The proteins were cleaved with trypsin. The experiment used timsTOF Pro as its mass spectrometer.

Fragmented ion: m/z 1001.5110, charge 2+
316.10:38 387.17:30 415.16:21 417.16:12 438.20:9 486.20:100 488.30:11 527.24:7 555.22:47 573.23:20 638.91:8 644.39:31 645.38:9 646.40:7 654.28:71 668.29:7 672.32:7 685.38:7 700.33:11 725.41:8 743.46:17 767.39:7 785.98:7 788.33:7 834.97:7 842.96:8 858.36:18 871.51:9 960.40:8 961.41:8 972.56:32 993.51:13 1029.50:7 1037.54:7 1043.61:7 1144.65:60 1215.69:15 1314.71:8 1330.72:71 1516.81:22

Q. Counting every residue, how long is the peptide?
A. Length: 20 residues.

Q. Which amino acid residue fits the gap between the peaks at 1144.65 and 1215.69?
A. Measured gap 71.04 versus residue mass 71.04: a match to alanine (A).

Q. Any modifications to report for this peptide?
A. Yes, the peptide is modified: cyclisation to pyroglutamate on the N-terminus and oxidation on M3.

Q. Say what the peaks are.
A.
* 488.30 = y_4
* 644.39 = y_6
* 743.46 = y_7
* 871.51 = y_8
* 972.56 = y_9
* 1043.61 = y_10
* 1144.65 = y_11
* 1215.69 = y_12
* 1330.72 = y_13
* 1516.81 = y_15
* 316.10 = b_3
* 415.16 = b_4
* 486.20 = b_5
* 573.23 = b_6
* 858.36 = b_9
* 834.97 = y_17-H2O++
* 555.22 = b_6-H2O
* 654.28 = b_7-H2O
* 387.17 = a_4

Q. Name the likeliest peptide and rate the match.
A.
* (-17.03)-QGM(+15.99)VASVDATATQVGVDILK | very strong

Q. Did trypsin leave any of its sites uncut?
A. None.

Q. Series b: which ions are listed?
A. b3, b4, b5, b6 and b9.

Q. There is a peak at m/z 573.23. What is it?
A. Ion: b_6. m/z: 573.23. Corresponds to the first 6 residues (QGMVAS), charge 1+.